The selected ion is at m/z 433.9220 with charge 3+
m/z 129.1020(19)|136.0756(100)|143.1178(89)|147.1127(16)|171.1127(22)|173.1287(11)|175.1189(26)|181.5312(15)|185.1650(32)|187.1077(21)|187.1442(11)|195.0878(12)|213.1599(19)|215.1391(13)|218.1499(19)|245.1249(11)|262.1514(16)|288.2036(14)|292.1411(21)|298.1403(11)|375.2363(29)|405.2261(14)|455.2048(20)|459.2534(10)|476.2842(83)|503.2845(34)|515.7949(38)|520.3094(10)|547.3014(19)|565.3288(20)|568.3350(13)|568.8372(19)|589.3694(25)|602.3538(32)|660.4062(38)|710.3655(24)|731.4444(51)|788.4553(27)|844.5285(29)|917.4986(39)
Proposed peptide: GIVLEK[Carboxymethyl]VGVEAK - 75%; alternatively something else - 25%
Peak annotations: 129.1020 = y1-H2O | 143.1178 = a2 | 147.1127 = y1 | 171.1127 = b2 | 218.1499 = y2 | 459.2534 = y8^2 | 503.2845 = y5 | 515.7949 = y9^2 | 565.3288 = y10^2 | 602.3538 = y6 | 788.4553 = y7 | 917.4986 = y8

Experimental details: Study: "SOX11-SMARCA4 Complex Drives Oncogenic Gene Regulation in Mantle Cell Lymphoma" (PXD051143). The specimen is from Homo sapiens. The sample: strain: JVM2; material: nuclear protein extract; genotype: BioID2-SOX11 fusion; treatment: doxycycline 0.1 ug/mL and biotin 50 uM; time: 24 h; extract: streptavidin pull-down of biotinylated proteins. Digested with trypsin. Data were collected with HCD fragmentation on Orbitrap Fusion Lumos.